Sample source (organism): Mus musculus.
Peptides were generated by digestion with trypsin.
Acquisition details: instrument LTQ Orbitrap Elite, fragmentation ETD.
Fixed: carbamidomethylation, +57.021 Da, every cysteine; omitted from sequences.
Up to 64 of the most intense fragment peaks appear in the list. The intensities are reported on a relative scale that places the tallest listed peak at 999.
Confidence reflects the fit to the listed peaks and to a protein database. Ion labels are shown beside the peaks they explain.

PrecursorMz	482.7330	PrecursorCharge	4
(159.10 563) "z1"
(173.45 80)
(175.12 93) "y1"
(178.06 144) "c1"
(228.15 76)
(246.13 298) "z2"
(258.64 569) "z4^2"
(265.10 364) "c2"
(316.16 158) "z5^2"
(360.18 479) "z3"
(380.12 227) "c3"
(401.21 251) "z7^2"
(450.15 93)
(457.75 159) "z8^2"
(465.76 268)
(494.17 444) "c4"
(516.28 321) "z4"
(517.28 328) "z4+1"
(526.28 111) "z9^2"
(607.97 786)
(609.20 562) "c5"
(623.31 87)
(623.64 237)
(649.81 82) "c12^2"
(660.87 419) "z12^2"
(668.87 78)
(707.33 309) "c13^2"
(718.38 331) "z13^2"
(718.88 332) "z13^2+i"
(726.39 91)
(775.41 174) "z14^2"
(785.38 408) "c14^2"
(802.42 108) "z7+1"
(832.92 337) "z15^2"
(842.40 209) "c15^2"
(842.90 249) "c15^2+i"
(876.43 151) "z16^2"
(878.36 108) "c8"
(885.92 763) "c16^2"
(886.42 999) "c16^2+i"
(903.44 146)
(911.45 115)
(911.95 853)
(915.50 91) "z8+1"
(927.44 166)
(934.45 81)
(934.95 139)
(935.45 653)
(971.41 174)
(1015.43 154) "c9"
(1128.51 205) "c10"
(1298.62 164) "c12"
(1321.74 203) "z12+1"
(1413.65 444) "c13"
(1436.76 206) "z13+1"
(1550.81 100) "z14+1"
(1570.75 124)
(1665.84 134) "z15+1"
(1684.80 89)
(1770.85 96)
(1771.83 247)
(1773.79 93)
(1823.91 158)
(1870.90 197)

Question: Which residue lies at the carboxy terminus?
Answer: The residue is arginine (R).

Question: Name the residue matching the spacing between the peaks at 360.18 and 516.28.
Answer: A difference of 156.10 is observed; it matches arginine (R), residue mass 156.10.

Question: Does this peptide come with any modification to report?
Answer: No.

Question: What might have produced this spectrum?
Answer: CSDNDGIVHIAVDRNSR
Conf.: 0.99

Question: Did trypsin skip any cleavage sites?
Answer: Yes, 1: after R14.

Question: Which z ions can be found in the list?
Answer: z1, z2, z3, z4, z5, z7, z8, z9, z12, z13, z14, z15 and z16.

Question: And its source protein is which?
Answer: Inner nuclear membrane protein Man1 (Lemd3, Q9WU40), residues 824 to 840.

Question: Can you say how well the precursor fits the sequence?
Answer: Calculated m/z 482.7314 implies an error of +3.2 ppm.